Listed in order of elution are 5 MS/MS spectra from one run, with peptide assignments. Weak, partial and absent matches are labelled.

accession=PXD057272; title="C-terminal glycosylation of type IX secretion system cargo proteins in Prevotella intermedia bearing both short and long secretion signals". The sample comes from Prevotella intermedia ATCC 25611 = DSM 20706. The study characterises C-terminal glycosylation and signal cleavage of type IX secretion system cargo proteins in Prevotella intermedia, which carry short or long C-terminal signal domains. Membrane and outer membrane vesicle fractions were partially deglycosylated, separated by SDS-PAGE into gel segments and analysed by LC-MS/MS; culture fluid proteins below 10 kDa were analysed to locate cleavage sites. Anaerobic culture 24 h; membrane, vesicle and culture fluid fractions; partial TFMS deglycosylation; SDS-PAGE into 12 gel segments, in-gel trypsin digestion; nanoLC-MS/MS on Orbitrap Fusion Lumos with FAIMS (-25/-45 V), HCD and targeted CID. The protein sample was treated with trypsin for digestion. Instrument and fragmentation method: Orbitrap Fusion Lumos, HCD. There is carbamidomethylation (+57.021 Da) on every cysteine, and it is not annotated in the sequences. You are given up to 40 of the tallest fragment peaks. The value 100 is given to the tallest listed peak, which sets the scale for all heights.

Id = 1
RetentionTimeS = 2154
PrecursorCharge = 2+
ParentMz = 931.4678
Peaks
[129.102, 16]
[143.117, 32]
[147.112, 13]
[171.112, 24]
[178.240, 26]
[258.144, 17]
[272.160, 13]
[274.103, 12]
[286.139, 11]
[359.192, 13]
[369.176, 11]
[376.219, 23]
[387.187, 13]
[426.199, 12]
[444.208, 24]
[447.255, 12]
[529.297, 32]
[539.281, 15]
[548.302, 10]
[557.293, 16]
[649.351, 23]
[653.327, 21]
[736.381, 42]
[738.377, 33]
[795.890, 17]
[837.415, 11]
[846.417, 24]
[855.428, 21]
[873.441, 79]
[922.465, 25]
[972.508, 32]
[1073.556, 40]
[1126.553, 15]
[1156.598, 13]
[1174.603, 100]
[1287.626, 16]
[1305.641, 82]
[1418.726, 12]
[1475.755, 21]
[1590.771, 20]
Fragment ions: 147.11 y1 +K | 376.22 y3 +TQ | 447.26 y4 +A | 548.30 y5 +T | 649.35 y6 +T | 736.38 y7 +S | 873.44 y8 +H | 972.51 y9 +V | 1073.56 y10 +T | 1174.60 y11 +T | 1305.64 y12 +M | 653.33 y12^2 | 1418.73 y13 +L | 1475.76 y14 +G | 738.38 y14^2 | 1590.77 y15 +D | 795.89 y15^2 | 846.42 y16^2 +T | 171.11 b2 +GI | 272.16 b3 +T | 387.19 b4 +D | 444.21 b5 +G | 557.29 b6 +L | 1126.55 b11 | 129.10 y1-18 | 258.14 y2-17 | 359.19 y3-17 | 855.43 y8-18 | 1156.60 y11-18 | 1287.63 y12-18 | 837.42 y16-18^2 | 369.18 b4-18 | 426.20 b5-18 | 539.28 b6-18 | 143.12 a2 | 529.30 a6 | 922.47 prec-18^2 | 274.10 TDG internal | 286.14 DGL internal
Best match: GITDGLMTTVHSTTATQK
P(correct): 0.99

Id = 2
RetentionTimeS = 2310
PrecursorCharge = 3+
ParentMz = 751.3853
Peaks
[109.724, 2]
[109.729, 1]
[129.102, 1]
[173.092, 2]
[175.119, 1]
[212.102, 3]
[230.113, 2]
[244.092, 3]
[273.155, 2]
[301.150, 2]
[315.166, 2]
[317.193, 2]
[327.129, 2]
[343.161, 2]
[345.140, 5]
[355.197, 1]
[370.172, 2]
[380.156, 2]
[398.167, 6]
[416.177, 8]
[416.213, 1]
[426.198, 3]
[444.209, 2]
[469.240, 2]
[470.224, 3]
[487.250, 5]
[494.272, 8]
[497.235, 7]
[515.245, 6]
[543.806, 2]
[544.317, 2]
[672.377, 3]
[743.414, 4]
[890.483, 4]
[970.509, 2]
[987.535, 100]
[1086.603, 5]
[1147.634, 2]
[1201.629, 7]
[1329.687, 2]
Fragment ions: 129.10 y1-18
Best match: DKFGITDGLMTTVHSTTATQK
P(correct): 0.55

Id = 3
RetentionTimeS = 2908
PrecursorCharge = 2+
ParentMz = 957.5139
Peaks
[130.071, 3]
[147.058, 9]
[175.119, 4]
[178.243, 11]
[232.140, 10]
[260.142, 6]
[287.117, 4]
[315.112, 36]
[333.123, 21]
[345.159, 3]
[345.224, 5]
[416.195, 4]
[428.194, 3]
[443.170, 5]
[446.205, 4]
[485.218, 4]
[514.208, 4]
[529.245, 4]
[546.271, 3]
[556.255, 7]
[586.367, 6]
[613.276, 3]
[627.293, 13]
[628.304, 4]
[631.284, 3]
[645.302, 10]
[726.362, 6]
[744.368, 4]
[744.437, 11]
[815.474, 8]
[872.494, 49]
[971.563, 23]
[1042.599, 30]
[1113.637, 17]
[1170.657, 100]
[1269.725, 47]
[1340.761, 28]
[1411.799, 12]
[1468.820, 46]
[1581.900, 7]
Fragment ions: nothing assigned
Best match: none found

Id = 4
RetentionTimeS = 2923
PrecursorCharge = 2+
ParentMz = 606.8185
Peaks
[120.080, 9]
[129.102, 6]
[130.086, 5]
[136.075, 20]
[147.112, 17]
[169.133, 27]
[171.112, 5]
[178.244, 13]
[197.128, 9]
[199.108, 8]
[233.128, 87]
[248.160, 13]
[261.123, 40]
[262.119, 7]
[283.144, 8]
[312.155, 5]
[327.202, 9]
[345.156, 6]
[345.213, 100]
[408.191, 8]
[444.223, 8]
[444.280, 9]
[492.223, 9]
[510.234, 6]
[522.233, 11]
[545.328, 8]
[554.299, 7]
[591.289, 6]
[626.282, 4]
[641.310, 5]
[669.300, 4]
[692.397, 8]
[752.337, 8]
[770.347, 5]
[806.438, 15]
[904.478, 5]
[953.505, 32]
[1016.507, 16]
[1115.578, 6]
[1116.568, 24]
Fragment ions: 147.11 y1 +K | 554.30 y4 +YML | 1016.51 y8 | 1115.58 y9 +V | 197.13 b2 +PV | 312.16 b3 +D | 129.10 y1-18 | 130.09 y1-17 | 169.13 a2 | 136.08 imm. Y
Best match: PVDYLAYMLK
P(correct): 0.90

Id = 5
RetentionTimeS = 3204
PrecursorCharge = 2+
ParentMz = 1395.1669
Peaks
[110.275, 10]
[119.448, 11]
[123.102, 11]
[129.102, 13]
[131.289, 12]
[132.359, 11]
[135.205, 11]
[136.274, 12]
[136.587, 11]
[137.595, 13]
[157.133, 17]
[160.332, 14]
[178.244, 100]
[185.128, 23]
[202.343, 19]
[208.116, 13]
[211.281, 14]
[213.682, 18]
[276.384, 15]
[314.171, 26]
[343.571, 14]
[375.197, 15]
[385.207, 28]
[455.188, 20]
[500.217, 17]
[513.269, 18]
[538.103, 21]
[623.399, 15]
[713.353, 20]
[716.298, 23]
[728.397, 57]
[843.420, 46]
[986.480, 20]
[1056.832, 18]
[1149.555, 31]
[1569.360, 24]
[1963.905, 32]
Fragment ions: 728.40 y6 | 843.42 y7 +N[Deamidated] | 1963.91 y18 | 185.13 b2 +AL | 314.17 b3 +E | 385.21 b4 +A | 129.10 y1-18 | 157.13 a2
Best match: ALEAVDNIPVGGGDNFVYDN[Deamidated]GIFYTK
P(correct): 0.80